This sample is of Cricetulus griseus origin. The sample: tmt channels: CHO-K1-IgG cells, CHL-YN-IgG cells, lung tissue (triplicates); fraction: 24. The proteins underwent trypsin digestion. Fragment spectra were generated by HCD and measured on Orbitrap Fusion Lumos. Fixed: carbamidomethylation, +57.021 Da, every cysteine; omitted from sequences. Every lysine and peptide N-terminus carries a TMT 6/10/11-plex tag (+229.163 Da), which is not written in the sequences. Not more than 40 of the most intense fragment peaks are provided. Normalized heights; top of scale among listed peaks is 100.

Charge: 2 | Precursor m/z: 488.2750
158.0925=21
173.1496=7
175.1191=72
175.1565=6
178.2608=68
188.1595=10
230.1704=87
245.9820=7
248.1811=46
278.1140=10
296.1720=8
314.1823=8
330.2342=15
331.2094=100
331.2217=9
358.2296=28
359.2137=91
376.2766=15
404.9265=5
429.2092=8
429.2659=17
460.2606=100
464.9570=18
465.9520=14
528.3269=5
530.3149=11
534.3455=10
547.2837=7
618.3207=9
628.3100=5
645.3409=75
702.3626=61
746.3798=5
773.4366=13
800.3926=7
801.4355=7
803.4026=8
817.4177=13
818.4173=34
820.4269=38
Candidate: QATDGVR
Confidence: 99%
Other contenders: none in contention
Molecular formula: C37[13C]4H71N12[15N]O14 | Monoisotopic mass: 974.5348 Da | Precursor error: +0.7 ppm | Share of listed intensity explained: 50% | Backbone bonds with an ion: 6 of 6 | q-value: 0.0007 | From protein: Osteoclast-stimulating factor 1 (Ostf1, G3ICW1) | Location: 193-199 | Order not fixed by the main ion series: none
Annotated peaks: 158.0925 y1-NH3 | 175.1191 y1 | 230.1704 whole tag | 314.1823 y3-NH3 | 330.2342 a1 | 331.2094 y3 | 358.2296 b1 | 429.2092 y4-NH3 | 429.2659 b2 | 530.3149 b3 | 547.2837 y5 | 618.3207 y6 | 628.3100 b4-NH3 | 645.3409 b4 | 702.3626 b5 | 773.4366 a6 | 801.4355 b6